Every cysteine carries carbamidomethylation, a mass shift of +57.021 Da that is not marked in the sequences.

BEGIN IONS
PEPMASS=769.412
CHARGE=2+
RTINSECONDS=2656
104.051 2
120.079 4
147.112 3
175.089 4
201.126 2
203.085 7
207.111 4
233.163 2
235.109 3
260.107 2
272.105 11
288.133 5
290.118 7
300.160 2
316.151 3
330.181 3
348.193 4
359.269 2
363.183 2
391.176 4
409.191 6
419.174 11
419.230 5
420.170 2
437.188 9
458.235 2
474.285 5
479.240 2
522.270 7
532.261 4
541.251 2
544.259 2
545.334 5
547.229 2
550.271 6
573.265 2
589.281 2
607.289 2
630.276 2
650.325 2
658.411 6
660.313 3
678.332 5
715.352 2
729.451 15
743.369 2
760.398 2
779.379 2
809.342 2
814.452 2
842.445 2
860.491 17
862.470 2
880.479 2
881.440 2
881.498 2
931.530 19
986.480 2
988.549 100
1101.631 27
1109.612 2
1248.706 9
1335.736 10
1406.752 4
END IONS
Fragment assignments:
* 988.549 = y10+
* 1101.631 = y11+
* 931.530 = y9+
* 860.491 = y8+
* 729.451 = y7+
* 419.174 = b4-H2O+
* 272.105 = b3-H2O+
* 1335.736 = y13+
* 1248.706 = y12+
* 437.188 = b4+
* 290.118 = b3+
* 203.085 = b2+
* 409.191 = a4+
* 550.271 = b5+
* 658.411 = y6+
* 474.285 = y4+
* 545.334 = y5+
* 678.332 = b7+
* 419.230 = internal ASFI
* 175.089 = a2+
* 348.193 = internal SFI
* 120.079 = imm. F
* 532.261 = b5-H2O+
* 1406.752 = y14+
* 147.112 = y1+
* 235.109 = internal SF
* 330.181 = internal SFI-H2O
* 660.313 = b7-H2O+
* 607.289 = b6+
* 359.269 = y3+
* 589.281 = b6-H2O+
* 760.398 = precursor-H2O++
* 104.051 = imm. M
* 260.107 = internal GAM
Likeliest peptide: MASFIGAMAIADLVK
Chance of being right: 99%
Runners-up: none
Modifications: none
Formula: C69H116N16O19S2
Source protein: T-complex protein 1 subunit beta (CEY00_Acc12727, A0A2R6R080)
Location: 19-33
Protein's organism: Actinidia chinensis
Residues the ladder does not order: L13-V14

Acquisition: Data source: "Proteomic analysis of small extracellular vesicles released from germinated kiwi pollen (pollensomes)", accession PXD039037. The sample was sourced from Actinidia chinensis. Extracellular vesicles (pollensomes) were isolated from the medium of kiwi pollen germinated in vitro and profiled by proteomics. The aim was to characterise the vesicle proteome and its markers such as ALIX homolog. Recorded for this sample: material: extracellular vesicles from pollen; treatment: germinated pollen; medium: germination medium (10% sucrose, boric acid, calcium nitrate). Proteins were proteolysed with trypsin. Spectrometer: TripleTOF 6600.